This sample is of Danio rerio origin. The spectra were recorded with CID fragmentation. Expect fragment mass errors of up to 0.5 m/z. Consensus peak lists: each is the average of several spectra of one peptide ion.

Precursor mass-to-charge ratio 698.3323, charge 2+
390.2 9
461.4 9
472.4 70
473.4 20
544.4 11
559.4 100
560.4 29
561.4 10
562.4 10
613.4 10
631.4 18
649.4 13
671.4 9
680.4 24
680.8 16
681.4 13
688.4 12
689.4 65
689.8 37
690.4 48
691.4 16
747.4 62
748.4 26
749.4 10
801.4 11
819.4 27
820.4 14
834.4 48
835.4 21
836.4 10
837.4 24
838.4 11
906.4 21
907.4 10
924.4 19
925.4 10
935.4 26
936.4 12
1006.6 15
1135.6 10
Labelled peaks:
| m/z | ion |
|---|---|
| 559.4 | y5+ |
| 472.4 | y4+ |
| 689.4 | p-H2O++ |
| 747.4 | y7+ |
| 834.4 | y8+ |
| 690.4 | y6+ |
| 560.4 | y5+ M+1 |
| 819.4 | b8-H2O+ |
| 748.4 | y7+ M+1 |
| 935.4 | y9+ |
| 837.4 | b8+ |
| 906.4 | b9-H2O+ |
| 835.4 | y8+ M+1 |
| 473.4 | y4+ M+1 |
| 924.4 | b9+ |
| 631.4 | b6-H2O+ |
| 691.4 | y6+ M+1 |
| 1006.6 | y10+ |
| 820.4 | b8-H2O+ M+1 |
| 649.4 | b6+ |
| 688.4 | b7-H2O+ |
| 936.4 | y9+ M+1 |
| 838.4 | b8+ M+1 |
| 544.4 | b5-H2O+ |
| 1135.6 | y11+ |
| 907.4 | b9-H2O+ M+1 |
| 562.4 | b5+ |
| 925.4 | b9+ M+1 |
| 461.4 | b4+ |
| 390.2 | b3+ |
Peptide matches:
* FLEATSGMSPAER: 99%
PTMs: none; Calculated monoisotopic mass: 1394.6500 Da; Order not shown by the fragments: F1-L2, P10-R13